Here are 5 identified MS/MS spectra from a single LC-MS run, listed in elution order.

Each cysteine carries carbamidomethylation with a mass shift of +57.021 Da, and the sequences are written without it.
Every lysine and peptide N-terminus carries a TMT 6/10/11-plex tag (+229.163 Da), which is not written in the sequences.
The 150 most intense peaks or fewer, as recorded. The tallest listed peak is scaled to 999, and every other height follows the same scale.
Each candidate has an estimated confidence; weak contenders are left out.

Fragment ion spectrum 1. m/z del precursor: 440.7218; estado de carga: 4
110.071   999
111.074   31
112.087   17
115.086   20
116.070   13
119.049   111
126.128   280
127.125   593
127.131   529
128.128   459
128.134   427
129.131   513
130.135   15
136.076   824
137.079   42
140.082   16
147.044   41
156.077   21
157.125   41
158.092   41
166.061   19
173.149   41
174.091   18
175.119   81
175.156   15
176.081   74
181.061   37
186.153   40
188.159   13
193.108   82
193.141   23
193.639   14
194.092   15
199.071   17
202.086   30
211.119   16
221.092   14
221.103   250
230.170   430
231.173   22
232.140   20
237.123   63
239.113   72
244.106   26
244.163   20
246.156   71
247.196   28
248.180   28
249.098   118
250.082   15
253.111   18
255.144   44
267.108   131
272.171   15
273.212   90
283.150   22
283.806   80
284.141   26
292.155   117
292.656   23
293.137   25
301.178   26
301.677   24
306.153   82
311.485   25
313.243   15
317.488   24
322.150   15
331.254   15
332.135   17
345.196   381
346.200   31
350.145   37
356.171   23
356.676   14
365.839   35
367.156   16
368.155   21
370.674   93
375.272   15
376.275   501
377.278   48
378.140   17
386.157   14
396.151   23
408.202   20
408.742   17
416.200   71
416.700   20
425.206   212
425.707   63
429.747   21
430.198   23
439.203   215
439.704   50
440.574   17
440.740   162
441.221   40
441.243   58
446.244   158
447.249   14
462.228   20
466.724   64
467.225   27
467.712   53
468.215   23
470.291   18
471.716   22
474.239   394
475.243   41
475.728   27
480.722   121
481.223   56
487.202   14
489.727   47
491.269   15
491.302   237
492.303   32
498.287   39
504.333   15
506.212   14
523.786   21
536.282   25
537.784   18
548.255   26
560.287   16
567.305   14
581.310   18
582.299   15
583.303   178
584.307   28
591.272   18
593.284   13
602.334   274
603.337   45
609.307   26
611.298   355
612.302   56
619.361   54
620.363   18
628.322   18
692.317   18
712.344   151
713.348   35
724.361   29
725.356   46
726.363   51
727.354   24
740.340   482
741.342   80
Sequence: DEHEHTYQDK - very high
Monoisotopic mass: 1758.8579 Da; Error: +0.1 ppm
Interpreted peaks:
Imm-H: 110.071
Imm-H 13C: 111.074
reporter: 126.128
reporter: 127.125
reporter: 127.131
reporter: 128.128
reporter: 128.134
reporter: 129.131
reporter: 130.135
Imm-Y: 136.076
Imm-Y 13C: 137.079
int(HT-CO): 211.119
int(HT-H2O): 221.103
whole tag: 230.170
whole tag 13C: 231.173
int(HT): 239.113
y2^2: 246.156
int(EH-H2O): 249.098
int(EH): 267.108
b5^3: 293.137
y3-H2O^2: 301.178
b3^2: 306.153
b1: 345.196
b1 13C: 346.200
int(EHT-H2O): 350.145
int(EHT): 368.155
b4^2: 370.674
y1: 376.275
y1 13C: 377.278
int(EHE-H2O): 378.140
int(EHE): 396.151
b5-H2O^2: 430.198
a2: 446.244
a2 13C: 447.249
b2: 474.239
b2 13C: 475.243
b6-H2O^2: 480.722
b6-H2O^2 13C: 481.223
b6^2: 489.727
y2: 491.302
y2 13C: 492.303
a3: 583.303
a3 13C: 584.307
b3-H2O: 593.284
y3-NH3: 602.334
y3-NH3 13C: 603.337
b3: 611.298
b3 13C: 612.302
y3: 619.361
y3 13C: 620.363
a4: 712.344
a4 13C: 713.348
b4: 740.340
b4 13C: 741.342

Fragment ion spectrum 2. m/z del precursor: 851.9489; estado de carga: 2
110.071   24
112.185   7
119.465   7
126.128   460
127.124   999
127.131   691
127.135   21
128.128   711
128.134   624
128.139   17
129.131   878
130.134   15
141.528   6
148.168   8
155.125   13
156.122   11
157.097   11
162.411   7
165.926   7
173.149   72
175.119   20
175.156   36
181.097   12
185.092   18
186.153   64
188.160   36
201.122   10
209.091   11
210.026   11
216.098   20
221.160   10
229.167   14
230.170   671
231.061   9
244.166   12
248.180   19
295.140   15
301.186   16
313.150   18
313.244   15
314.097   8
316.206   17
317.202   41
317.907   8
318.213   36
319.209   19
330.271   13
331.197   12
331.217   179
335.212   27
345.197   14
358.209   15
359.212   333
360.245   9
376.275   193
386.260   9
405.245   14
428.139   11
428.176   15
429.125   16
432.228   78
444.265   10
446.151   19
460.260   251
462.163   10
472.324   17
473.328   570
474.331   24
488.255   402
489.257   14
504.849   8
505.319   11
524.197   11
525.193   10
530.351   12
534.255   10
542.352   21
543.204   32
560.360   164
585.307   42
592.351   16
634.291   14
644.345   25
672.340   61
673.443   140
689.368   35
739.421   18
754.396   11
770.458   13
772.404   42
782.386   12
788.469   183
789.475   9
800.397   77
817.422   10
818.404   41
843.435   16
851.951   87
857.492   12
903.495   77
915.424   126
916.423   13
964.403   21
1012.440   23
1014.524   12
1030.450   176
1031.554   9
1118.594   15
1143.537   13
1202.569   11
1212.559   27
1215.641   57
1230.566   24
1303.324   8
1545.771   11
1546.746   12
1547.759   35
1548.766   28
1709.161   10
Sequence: EEPSQN[Deamidated]DISPK - very high
Monoisotopic mass: 1701.8827 Da; Error: +0.3 ppm
Interpreted peaks:
reporter: 126.128
reporter: 127.124
reporter: 127.131
reporter: 127.135
reporter: 128.128
reporter: 128.134
reporter: 128.139
reporter: 129.131
reporter: 130.134
int(PS-CO): 157.097
int(PS): 185.092
int(IS): 201.122
int(SQ): 216.098
whole tag: 230.170
int(N[Deamidated]D): 231.061
int(PSQ-H2O): 295.140
int(PSQ): 313.150
a1: 331.217
b1: 359.212
y1: 376.275
int(PSQN[Deamidated]): 428.176
int(SQN[Deamidated]D): 446.151
a2: 460.260
y2: 473.328
y2 13C: 474.331
b2: 488.255
b2 13C: 489.257
y3-H2O: 542.352
int(PSQN[Deamidated]D): 543.204
y3: 560.360
b3: 585.307
a4: 644.345
b4: 672.340
y4: 673.443
y5-H2O: 770.458
a5: 772.404
b5-H2O: 782.386
y5: 788.469
y5 13C: 789.475
b5: 800.397
precursor-NH3^2: 843.435
precursor^2: 851.951
y6: 903.495
b6: 915.424
b6 13C: 916.423
b7-H2O: 1012.440
y7-NH3: 1014.524
b7: 1030.450
y7: 1031.554
y8: 1118.594
b8: 1143.537
a9: 1202.569
b9-H2O: 1212.559
y9: 1215.641
b9: 1230.566

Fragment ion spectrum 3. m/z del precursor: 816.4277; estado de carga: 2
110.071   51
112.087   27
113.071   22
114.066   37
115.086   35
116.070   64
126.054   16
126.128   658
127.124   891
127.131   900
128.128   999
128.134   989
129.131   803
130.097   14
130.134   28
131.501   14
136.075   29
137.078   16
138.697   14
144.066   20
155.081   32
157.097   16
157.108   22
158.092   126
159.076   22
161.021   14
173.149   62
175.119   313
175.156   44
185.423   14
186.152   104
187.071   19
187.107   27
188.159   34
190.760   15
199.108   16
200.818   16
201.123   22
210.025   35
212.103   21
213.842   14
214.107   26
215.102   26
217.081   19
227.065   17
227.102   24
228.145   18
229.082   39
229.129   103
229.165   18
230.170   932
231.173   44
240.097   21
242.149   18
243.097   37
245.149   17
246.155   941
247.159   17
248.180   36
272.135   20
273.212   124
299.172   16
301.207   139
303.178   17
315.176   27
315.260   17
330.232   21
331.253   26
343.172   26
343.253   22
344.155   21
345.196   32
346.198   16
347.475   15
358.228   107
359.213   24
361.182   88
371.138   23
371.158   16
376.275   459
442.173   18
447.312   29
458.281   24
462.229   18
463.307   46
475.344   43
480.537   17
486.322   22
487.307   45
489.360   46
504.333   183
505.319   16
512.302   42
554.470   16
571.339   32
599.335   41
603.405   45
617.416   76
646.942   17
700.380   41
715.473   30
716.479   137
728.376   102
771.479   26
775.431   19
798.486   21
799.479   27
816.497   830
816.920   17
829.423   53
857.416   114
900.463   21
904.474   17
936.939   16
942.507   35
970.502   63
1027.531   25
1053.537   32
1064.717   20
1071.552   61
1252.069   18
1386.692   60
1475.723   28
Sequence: AGPGSEELTVTN[Deamidated]AR - very high
Monoisotopic mass: 1630.8365 Da; Error: +2.7 ppm
Interpreted peaks:
Imm-R-NH3: 112.087
reporter: 126.128
reporter: 127.124
reporter: 127.131
reporter: 128.128
reporter: 128.134
reporter: 129.131
reporter: 130.134
y1-H2O: 157.108
y1-NH3: 158.092
y1: 175.119
int(GPG): 212.103
y2-H2O: 228.145
y2-NH3: 229.129
whole tag: 230.170
whole tag 13C: 231.173
y2: 246.155
y2 13C: 247.159
a1: 273.212
b1: 301.207
a2: 330.232
y3-H2O: 343.172
y3-NH3: 344.155
b2: 358.228
y3: 361.182
int(PGSE): 371.158
y4: 462.229
b4: 512.302
a5: 571.339
b5: 599.335
a6: 700.380
b6: 728.376
y7: 775.431
a7: 829.423
b7: 857.416
y8: 904.474
a8: 942.507
b8: 970.502
b9-H2O: 1053.537
b9: 1071.552
b12: 1386.692

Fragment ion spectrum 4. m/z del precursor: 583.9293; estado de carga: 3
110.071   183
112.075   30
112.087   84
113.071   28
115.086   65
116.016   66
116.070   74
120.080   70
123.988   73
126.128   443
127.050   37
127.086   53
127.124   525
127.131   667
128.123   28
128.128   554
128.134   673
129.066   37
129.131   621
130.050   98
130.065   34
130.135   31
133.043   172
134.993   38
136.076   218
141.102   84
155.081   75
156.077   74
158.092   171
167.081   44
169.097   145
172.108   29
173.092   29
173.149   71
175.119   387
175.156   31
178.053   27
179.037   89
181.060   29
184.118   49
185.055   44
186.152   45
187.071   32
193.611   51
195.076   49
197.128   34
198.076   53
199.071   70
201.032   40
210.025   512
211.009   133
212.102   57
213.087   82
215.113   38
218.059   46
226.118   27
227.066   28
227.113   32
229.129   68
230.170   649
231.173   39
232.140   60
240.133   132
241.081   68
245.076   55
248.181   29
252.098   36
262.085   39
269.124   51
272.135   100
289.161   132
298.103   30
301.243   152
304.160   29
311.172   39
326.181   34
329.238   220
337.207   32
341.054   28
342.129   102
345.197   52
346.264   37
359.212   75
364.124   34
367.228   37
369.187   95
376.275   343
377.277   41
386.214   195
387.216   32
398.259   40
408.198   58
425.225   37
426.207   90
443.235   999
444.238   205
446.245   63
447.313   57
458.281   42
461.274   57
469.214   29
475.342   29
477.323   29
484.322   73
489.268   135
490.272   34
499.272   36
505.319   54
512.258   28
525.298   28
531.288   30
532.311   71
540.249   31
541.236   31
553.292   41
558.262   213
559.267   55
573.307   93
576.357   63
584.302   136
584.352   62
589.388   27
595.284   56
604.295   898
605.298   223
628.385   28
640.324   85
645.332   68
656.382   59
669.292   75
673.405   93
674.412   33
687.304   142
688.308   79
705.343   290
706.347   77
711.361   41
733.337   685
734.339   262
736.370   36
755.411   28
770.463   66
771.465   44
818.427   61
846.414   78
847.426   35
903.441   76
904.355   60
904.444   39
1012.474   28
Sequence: VCDELGCEN[Deamidated]GPGGR - very high
Monoisotopic mass: 1748.7661 Da; Error: -0.0 ppm
Interpreted peaks:
Imm-R-NH3: 112.087
reporter: 126.128
int(GP-CO): 127.086
reporter: 127.124
reporter: 127.131
reporter: 128.123
reporter: 128.128
reporter: 128.134
reporter: 129.131
reporter: 130.135
Imm-C(cam): 133.043
int(GP): 155.081
y1-NH3: 158.092
y1: 175.119
y4^2: 193.611
int(GPG): 212.102
y2-NH3: 215.113
int(GC): 218.059
int(DE-H2O): 227.066
whole tag: 230.170
whole tag 13C: 231.173
y2: 232.140
int(DE): 245.076
int(GPGG): 269.124
y3-NH3: 272.135
y3: 289.161
a1: 301.243
b1: 329.238
y4-NH3: 369.187
y4: 386.214
y4 13C: 387.216
y5-NH3: 426.207
y5: 443.235
y5 13C: 444.238
a2: 461.274
b2: 489.268
b2 13C: 490.272
y6-NH3: 541.236
y6: 558.262
y6 13C: 559.267
b3: 604.295
b3 13C: 605.298
y7-H2O: 669.292
y7: 687.304
y7 13C: 688.308
a4: 705.343
a4 13C: 706.347
b4: 733.337
b4 13C: 734.339
a5: 818.427
b5: 846.414
b6: 903.441
y9: 904.355
b6 13C: 904.444

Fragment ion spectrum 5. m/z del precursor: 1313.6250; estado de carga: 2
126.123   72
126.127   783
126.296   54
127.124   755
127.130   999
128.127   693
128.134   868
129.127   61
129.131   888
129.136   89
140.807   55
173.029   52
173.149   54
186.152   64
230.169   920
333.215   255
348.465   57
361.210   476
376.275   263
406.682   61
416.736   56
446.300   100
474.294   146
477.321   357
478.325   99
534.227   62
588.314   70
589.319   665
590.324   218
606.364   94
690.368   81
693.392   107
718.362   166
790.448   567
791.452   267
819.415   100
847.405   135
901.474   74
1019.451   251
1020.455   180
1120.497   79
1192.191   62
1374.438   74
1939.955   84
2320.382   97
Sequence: MLDEEGDTQTEETQPSETK - very high
Monoisotopic mass: 2625.2369 Da; Error: -0.6 ppm
Interpreted peaks:
reporter: 126.123
reporter: 126.127
reporter: 127.124
reporter: 127.130
reporter: 128.127
reporter: 128.134
reporter: 129.127
reporter: 129.131
reporter: 129.136
whole tag: 230.169
a1: 333.215
b1: 361.210
y1: 376.275
a2: 446.300
b2: 474.294
y2: 477.321
y2 13C: 478.325
b3: 589.319
b3 13C: 590.324
y3: 606.364
a4: 690.368
y4: 693.392
b4: 718.362
y5: 790.448
y5 13C: 791.452
b5: 847.405
y6-NH3: 901.474
b7: 1019.451
b7 13C: 1020.455
b8: 1120.497

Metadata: Organism: Homo sapiens. Sample details: strain: KKU-055; material: biliary tract cancer cells; extract: whole proteome. Digestion protease: trypsin. Instrument: Q Exactive.